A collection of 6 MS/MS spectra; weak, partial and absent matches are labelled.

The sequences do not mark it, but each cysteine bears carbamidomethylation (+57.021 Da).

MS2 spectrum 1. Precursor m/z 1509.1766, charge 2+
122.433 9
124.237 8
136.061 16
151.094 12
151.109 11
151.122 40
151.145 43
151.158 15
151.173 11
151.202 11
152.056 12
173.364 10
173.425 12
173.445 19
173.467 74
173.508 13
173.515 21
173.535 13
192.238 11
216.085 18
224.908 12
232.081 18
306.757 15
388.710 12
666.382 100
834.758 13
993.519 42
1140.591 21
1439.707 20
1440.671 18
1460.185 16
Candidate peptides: unidentified

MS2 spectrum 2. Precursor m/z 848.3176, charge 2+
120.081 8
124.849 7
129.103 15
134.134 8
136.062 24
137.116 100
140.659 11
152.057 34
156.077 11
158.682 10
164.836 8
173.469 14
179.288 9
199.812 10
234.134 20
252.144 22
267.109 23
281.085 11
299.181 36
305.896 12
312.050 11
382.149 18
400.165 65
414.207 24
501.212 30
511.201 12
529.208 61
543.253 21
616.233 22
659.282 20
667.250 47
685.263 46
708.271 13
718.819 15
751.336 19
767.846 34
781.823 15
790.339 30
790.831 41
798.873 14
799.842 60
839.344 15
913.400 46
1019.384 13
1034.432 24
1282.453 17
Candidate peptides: {"FDHESS(+79.97)PGTDEDK(+8.01)SG": "probable"}
Organism: Homo sapiens
Matched peaks:
299.181 y3
414.207 y4
543.253 y5
913.400 y9
400.165 b3
529.208 b4
616.233 b5
1282.453 b11
708.271 y13-H2O^2
382.149 b3-H2O
511.201 b4-H2O
685.263 b6-H3PO4
501.212 a4
120.081 imm F

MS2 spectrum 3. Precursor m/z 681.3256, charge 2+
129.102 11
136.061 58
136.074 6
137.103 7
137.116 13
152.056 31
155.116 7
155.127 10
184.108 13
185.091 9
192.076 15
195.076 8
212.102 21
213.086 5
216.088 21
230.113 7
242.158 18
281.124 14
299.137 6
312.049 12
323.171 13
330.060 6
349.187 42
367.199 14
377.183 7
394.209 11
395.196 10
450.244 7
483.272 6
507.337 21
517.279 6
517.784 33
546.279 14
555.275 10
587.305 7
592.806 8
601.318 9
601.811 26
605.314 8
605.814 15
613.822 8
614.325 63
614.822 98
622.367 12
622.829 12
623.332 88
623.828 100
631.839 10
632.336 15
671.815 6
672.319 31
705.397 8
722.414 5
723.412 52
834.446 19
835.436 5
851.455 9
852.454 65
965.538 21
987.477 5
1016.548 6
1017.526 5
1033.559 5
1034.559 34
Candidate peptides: {"QTS(+79.97)IETDR(+10.01)VSK(+8.01)": "confident"}
Organism: Homo sapiens
Matched peaks:
155.127 y1
242.158 y2
507.337 y4
622.367 y5
723.412 y6
852.454 y7
965.538 y8
483.272 y8^2
230.113 b2
137.116 y1-H2O
705.397 y6-H2O
834.446 y7-H2O
835.436 y7-NH3
1034.559 y9-H3PO4
517.784 y9-H3PO4^2
212.102 b2-H2O
213.086 b2-NH3
299.137 b3-H3PO4
555.275 b10-H3PO4^2
632.336 precursor-H3PO4^2
672.319 precursor-H2O^2

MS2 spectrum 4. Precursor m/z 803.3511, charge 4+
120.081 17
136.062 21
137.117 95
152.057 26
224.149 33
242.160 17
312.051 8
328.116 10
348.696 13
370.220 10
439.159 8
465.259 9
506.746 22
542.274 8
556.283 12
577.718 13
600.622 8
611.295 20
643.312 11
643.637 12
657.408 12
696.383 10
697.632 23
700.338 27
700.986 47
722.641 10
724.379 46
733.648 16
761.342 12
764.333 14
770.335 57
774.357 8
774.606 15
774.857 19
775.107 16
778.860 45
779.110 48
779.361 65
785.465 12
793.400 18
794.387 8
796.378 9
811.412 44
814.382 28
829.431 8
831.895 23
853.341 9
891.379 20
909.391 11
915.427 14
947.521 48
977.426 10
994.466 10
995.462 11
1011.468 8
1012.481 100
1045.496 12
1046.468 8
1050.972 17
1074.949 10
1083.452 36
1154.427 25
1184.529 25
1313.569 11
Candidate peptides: {"FR(+10.01)NNS(+79.97)LSK(+8.01)PDDSTEAHEGDPTNGSGEQSK(+8.01)": "confident"}
Organism: Homo sapiens
Matched peaks:
242.160 y2
370.220 y3
556.283 y5
643.312 y6
700.338 y7
814.382 y8
915.427 y9
1012.481 y10
506.746 y10^2
1184.529 y12
1313.569 y13
761.342 y15^2
977.426 y19^2
1083.452 y21^2
722.641 y21^3
542.274 b4
909.391 b7
1045.496 b8
733.648 b19^3
137.117 y1-H2O
224.149 y2-H2O
796.378 y8-H2O
994.466 y10-H2O
995.462 y10-NH3
1074.949 y21-NH3^2
611.295 b5-H3PO4
724.379 b6-H3PO4
811.412 b7-H3PO4
891.379 b7-H2O
947.521 b8-H3PO4
831.895 b15-H3PO4^2
1050.972 b19-H3PO4^2
778.860 precursor-H3PO4^4
328.116 int(PDD)
439.159 int(HEGD)
120.081 imm F
779.110 precursor-H3PO4^4 isotope
779.361 precursor-H3PO4^4 2nd isotope

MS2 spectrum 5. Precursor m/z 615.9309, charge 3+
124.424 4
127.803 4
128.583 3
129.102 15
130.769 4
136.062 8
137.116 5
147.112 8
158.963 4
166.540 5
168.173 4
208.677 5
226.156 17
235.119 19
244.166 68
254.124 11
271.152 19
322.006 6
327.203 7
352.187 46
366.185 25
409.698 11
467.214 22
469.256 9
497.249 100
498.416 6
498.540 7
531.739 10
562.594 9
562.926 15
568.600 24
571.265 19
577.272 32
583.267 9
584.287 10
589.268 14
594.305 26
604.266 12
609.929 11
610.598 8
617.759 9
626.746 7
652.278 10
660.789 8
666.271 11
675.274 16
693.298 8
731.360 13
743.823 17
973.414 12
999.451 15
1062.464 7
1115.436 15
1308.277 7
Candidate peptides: {"NRPEPHSDENGSTT(+79.97)PK": "probable", "NRPEPHSDENGS(+79.97)TTPK": "unlikely", "NRPEPHSDENGST(+79.97)TPK": "unlikely"}
Organism: Homo sapiens
Matched peaks, assuming the first:
147.112 y1
244.166 y2
1115.436 y10
626.746 y11^2
675.274 y12^2
271.152 b2
497.249 b4
594.305 b5
731.360 b6
366.185 b6^2
409.698 b7^2
467.214 b8^2
1062.464 b9
531.739 b9^2
660.789 b12^2
129.102 y1-H2O
226.156 y2-H2O
327.203 y3-H3PO4
652.278 y6-H2O
666.271 y12-H2O^2
254.124 b2-NH3
577.272 b5-NH3
469.256 a4
583.267 precursor-H3PO4^3
609.929 precursor-H2O^3
235.119 int(PH)

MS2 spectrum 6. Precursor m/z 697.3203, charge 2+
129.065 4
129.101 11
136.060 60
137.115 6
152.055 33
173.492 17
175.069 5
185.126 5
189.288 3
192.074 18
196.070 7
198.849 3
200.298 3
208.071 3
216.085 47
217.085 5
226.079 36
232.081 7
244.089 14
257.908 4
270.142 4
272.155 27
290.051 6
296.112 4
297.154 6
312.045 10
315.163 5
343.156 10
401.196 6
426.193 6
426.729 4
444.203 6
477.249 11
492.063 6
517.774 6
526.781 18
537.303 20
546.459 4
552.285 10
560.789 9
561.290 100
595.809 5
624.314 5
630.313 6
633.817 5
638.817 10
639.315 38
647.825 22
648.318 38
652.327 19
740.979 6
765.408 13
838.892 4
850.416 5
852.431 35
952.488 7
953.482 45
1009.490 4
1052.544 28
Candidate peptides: {"SSS(+79.97)VTSIDK(+8.01)ESR(+10.01)": "probable"}
Organism: Homo sapiens
Matched peaks:
185.126 y1
272.155 y2
401.196 y3
537.303 y4
652.327 y5
765.408 y6
852.431 y7
426.729 y7^2
953.482 y8
477.249 y8^2
1052.544 y9
526.781 y9^2
175.069 b2
517.774 y9-H2O^2
561.290 y10-H3PO4^2
244.089 b3-H3PO4
343.156 b4-H3PO4
444.203 b5-H3PO4
648.318 precursor-H3PO4^2

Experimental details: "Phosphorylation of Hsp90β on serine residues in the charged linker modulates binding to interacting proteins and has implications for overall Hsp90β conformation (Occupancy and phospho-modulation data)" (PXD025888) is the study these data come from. The sample was prepared from Homo sapiens. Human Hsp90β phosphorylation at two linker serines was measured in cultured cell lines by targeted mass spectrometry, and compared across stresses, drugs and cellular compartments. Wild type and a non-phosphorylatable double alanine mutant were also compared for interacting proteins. Source instrument: Orbitrap Fusion.